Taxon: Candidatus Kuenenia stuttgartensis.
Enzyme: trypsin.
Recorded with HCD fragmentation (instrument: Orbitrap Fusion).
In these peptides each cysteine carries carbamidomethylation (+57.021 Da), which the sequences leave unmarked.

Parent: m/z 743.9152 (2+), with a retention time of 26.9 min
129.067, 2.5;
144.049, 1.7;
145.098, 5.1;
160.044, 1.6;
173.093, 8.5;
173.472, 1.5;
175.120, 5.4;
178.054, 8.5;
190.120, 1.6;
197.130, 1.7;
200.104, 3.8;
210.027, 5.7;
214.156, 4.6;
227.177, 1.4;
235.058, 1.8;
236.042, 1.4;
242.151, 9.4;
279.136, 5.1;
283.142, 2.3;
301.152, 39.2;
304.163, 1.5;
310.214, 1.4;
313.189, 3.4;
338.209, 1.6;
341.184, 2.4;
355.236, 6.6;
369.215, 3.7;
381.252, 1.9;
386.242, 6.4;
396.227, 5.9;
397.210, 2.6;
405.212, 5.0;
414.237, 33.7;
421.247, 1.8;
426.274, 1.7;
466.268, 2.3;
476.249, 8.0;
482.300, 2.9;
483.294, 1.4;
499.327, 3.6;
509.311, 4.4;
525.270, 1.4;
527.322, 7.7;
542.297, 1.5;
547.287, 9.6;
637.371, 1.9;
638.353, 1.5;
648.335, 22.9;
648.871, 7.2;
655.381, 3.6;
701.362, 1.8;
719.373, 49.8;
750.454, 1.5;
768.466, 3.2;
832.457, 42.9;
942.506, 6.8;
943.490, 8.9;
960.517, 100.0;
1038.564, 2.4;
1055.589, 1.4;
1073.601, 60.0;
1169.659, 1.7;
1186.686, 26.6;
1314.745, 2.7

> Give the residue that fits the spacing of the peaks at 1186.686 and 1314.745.
The match is glutamine (Q): gap 128.059, residue mass 128.059.

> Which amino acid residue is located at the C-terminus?
R (arginine).

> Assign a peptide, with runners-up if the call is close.
TAQLIQLATAATER
Estimated probability: 0.99

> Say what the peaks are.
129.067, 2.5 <?>;
144.049, 1.7 <?>;
145.098, 5.1 <a2>;
160.044, 1.6 <?>;
173.093, 8.5 <b2>;
173.472, 1.5 <?>;
175.120, 5.4 <y1>;
178.054, 8.5 <?>;
190.120, 1.6 <?>;
197.130, 1.7 <?>;
200.104, 3.8 <int. AQ>;
210.027, 5.7 <?>;
214.156, 4.6 <int. QL-CO>;
227.177, 1.4 <int. LI>;
235.058, 1.8 <?>;
236.042, 1.4 <?>;
242.151, 9.4 <int. QL>;
279.136, 5.1 <?>;
283.142, 2.3 <b3-H2O>;
301.152, 39.2 <b3>;
304.163, 1.5 <y2>;
310.214, 1.4 <?>;
313.189, 3.4 <int. AQL>;
338.209, 1.6 <?>;
341.184, 2.4 <?>;
355.236, 6.6 <int. QLI>;
369.215, 3.7 <?>;
381.252, 1.9 <?>;
386.242, 6.4 <a4>;
396.227, 5.9 <b4-H2O>;
397.210, 2.6 <b4-NH3>;
405.212, 5.0 <y3>;
414.237, 33.7 <b4>;
421.247, 1.8 <?>;
426.274, 1.7 <int. AQLI>;
466.268, 2.3 <?>;
476.249, 8.0 <y4>;
482.300, 2.9 <?>;
483.294, 1.4 <int. QLIQ>;
499.327, 3.6 <a5>;
509.311, 4.4 <b5-H2O>;
525.270, 1.4 <?>;
527.322, 7.7 <b5>;
542.297, 1.5 <?>;
547.287, 9.6 <y5>;
637.371, 1.9 <b6-H2O>;
638.353, 1.5 <b6-NH3>;
648.335, 22.9 <y6>;
648.871, 7.2 <y12-H2O++>;
655.381, 3.6 <b6>;
701.362, 1.8 <y7-H2O>;
719.373, 49.8 <y7>;
750.454, 1.5 <b7-H2O>;
768.466, 3.2 <b7>;
832.457, 42.9 <y8>;
942.506, 6.8 <y9-H2O>;
943.490, 8.9 <y9-NH3>;
960.517, 100.0 <y9>;
1038.564, 2.4 <?>;
1055.589, 1.4 <y10-H2O>;
1073.601, 60.0 <y10>;
1169.659, 1.7 <y11-NH3>;
1186.686, 26.6 <y11>;
1314.745, 2.7 <y12>

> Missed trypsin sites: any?
There are none.

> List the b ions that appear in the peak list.
b2, b3, b4, b5, b6 and b7.